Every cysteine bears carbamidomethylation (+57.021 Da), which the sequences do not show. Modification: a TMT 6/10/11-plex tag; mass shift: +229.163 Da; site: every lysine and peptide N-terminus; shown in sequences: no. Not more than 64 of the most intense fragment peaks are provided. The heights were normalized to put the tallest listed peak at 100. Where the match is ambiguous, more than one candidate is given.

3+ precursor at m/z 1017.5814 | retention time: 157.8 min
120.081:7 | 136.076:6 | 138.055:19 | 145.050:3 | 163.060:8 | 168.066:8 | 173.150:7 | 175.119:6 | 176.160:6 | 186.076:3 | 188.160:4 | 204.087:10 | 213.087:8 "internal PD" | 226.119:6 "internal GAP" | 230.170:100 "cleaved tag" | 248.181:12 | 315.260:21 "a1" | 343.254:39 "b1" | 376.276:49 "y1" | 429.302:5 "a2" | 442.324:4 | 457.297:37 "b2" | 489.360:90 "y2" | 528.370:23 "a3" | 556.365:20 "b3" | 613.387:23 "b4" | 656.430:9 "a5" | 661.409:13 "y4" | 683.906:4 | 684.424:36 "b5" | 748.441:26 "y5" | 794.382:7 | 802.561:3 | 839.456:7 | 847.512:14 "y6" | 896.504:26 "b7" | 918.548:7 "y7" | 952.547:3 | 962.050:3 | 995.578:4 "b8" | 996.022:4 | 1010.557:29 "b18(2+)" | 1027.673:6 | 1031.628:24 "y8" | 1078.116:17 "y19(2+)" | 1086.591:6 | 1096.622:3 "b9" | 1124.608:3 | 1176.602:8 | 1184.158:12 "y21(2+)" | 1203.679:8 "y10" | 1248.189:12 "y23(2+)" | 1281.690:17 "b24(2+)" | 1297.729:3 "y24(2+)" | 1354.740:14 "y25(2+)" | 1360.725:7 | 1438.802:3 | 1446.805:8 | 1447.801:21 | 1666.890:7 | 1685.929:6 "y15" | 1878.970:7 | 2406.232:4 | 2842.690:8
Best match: LNVGAPDVTLRGPSLQGDLAVSGDIK, firm, 99%
Modifications: only the fixed ones; Molecular formula: C128[13C]8H230N34[15N]2O42; Precursor mass error: +1.5 ppm; Cleavages seen: 17 of 25; Neutral mass: 3049.722 Da; Order not shown by the fragments: P6-D7, L10-R11, G12-Q16, G17-D18, G23-D24

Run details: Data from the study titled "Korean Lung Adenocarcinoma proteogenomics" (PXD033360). Sample: Homo sapiens. The sample: material: lung tissue; clinical group: never-smoker lung adenocarcinoma without EGFR or ALK alteration; extract: tryptic peptides, high-pH reversed-phase fraction, global proteome; fraction: 4. Protease: trypsin. MS2 spectra: HCD, acquired on Q Exactive.